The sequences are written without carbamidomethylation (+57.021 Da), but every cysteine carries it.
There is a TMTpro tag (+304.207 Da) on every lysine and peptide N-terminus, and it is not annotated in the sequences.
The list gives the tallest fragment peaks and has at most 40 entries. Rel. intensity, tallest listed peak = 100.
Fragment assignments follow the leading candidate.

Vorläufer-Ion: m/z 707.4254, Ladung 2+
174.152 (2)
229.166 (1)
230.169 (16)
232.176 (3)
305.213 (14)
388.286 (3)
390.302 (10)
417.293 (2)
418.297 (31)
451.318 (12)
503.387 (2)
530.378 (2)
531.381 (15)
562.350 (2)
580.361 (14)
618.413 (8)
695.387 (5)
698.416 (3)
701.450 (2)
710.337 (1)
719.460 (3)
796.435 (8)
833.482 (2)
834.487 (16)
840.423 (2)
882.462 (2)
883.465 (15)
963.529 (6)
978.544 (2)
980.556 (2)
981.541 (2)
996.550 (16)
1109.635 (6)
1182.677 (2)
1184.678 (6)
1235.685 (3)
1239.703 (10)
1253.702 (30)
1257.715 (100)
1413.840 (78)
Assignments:
- y(1), 451.32
- y(2), 580.36
- y(3), 695.39
- y(4), 796.44
- y(5), 883.47
- y(6), 996.55
- b(1), 418.30
- b(2), 531.38
- b(3), 618.41
- b(4), 719.46
- b(5), 834.49
- b(6), 963.53
- y(2)-18, 562.35
- y(6)-18, 978.54
- b(4)-18, 701.45
- a(1), 390.30
- a(2), 503.39
- parent-18^2+, 698.42
- parent, 1413.84
- cleaved tag, 305.21
Best hit: LLSTDEK
Assignment confidence: 0.99
Calculated monoisotopic mass: 1412.8372 Da
Precursor error: -0.7 ppm
Intensity explained: 57%
Measured neutral mass: 1412.836 Da
Residues the ladder does not order: none

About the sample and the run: Digestion enzyme: trypsin. Measured on Orbitrap Exploris 480. Fragment m/z values are singly charged equivalents where a charge could be assigned, and as recorded otherwise.